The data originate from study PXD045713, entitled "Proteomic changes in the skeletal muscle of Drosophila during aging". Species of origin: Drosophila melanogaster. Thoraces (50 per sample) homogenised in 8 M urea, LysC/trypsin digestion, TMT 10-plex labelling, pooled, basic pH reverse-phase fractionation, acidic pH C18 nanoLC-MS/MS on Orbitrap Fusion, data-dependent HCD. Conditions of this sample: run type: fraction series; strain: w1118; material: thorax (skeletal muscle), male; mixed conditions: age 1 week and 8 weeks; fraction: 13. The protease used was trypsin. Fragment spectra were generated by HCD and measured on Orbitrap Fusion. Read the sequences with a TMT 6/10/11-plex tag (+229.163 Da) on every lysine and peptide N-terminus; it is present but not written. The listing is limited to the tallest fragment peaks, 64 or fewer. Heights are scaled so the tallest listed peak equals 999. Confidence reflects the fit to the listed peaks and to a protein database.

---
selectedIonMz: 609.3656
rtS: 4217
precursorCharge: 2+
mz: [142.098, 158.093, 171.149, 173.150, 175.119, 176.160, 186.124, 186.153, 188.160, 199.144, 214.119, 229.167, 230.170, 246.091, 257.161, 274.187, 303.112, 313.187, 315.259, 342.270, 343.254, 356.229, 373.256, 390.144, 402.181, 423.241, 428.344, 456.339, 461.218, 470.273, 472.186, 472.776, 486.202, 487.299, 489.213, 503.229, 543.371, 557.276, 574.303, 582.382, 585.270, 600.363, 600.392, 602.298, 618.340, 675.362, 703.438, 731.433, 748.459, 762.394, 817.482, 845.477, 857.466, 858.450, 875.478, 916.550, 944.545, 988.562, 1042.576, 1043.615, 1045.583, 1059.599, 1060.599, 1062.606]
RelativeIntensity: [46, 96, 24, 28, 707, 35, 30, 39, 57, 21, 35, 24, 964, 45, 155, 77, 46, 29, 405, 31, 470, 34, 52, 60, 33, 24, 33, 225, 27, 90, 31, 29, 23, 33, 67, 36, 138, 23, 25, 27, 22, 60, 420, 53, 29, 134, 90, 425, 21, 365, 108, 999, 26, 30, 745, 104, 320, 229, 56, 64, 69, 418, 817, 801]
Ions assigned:
y1-NH3+ 158.093
VV-CO internal 171.149
y1+ 175.119
NV-CO internal 186.124
VV internal 199.144
NV internal 214.119
whole tag 230.170
MN internal 246.091
y2-NH3+ 257.161
y2+ 274.187
GMN internal 303.112
NVV internal 313.187
a1+ 315.259
b1+ 343.254
y3-NH3+ 356.229
y3+ 373.256
SGMN internal 390.144
GMNV internal 402.181
a2+ 428.344
b2+ 456.339
y4-NH3+ 470.273
y4+ 487.299
b3+ 543.371
b4-H2O+ 582.382
prec-H2O++ 600.363
b4+ 600.392
y5+ 618.340
y6+ 675.362
a5+ 703.438
b5+ 731.433
y7+ 762.394
a6+ 817.482
b6+ 845.477
y8-H2O+ 857.466
y8-NH3+ 858.450
y8+ 875.478
a7+ 916.550
b7+ 944.545
b8+ 1043.615
What it could be: {"ILSGMNVVR": 0.99}
Modifications: only the fixed ones
Mass error: +0.1 ppm
Backbone bonds with an ion: 8 of 8
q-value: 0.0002
Precursor neutral mass: 1216.717 Da